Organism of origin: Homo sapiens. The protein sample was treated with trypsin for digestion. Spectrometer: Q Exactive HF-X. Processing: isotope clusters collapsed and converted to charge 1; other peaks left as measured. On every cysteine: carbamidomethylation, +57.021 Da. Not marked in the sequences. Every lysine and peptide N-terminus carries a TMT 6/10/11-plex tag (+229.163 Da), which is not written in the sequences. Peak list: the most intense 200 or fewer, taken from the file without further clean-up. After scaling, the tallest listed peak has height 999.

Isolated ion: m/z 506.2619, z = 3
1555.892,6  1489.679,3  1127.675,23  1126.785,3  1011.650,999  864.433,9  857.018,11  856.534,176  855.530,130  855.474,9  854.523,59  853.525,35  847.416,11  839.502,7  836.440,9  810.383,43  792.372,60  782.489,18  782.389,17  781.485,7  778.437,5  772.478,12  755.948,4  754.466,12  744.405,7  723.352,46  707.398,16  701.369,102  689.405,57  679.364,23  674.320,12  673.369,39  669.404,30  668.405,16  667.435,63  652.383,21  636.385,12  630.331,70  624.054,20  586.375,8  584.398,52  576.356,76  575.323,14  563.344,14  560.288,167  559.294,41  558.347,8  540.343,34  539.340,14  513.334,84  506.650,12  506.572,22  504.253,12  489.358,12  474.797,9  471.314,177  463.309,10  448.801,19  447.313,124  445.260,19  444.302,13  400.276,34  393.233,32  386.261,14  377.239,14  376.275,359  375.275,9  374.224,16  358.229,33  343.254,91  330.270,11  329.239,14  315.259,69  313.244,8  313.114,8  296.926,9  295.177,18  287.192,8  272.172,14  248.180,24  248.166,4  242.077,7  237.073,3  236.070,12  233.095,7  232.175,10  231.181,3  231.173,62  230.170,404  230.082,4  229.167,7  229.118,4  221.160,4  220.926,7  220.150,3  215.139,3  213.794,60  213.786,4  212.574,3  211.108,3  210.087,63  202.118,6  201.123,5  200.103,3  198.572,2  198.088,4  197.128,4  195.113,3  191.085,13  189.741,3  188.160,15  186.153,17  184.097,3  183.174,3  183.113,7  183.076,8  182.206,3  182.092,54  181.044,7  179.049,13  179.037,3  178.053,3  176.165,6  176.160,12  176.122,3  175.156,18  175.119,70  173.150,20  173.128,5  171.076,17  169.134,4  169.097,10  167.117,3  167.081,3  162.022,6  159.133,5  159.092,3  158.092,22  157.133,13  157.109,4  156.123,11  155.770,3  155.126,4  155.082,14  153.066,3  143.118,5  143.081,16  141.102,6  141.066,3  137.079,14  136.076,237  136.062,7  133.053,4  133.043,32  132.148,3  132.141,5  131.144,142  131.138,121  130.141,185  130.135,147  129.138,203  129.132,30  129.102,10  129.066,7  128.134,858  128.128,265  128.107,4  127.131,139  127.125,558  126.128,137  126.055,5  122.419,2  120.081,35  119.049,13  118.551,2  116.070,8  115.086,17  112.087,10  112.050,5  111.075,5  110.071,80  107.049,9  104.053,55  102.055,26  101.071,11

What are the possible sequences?
#1 GSADYSMEAK (high)

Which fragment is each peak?
102.055 [imm E] | 104.053 [imm M] | 126.128 [reporter ion] | 127.125 [reporter ion] | 127.131 [reporter ion] | 128.128 [reporter ion] | 128.134 [reporter ion] | 129.132 [reporter ion] | 129.138 [reporter ion] | 130.135 [reporter ion] | 130.141 [reporter ion] | 131.138 [reporter ion] | 131.144 [reporter ion] | 132.141 [reporter ion 13C] | 132.148 [reporter ion 13C] | 136.076 [imm Y] | 137.079 [imm Y 13C] | 230.170 [cleaved tag] | 231.173 [cleaved tag 13C] | 232.175 [cleaved tag 13C2] | 287.192 [b1] | 374.224 [b2] | 376.275 [y1] | 445.260 [b3] | 447.313 [y2] | 558.347 [y3-H2O] | 560.288 [b4] | 576.356 [y3] | 707.398 [y4] | 723.352 [b5] | 782.389 [a6] | 792.372 [b6-H2O] | 810.383 [b6]

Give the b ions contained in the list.
b1, b2, b3, b4, b5 and b6.

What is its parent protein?
Transducin-like enhancer protein 3 (TLE3, Q04726), residues 216 to 225.

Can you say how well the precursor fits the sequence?
m/z (calc) = 506.2621; error = -0.4 ppm.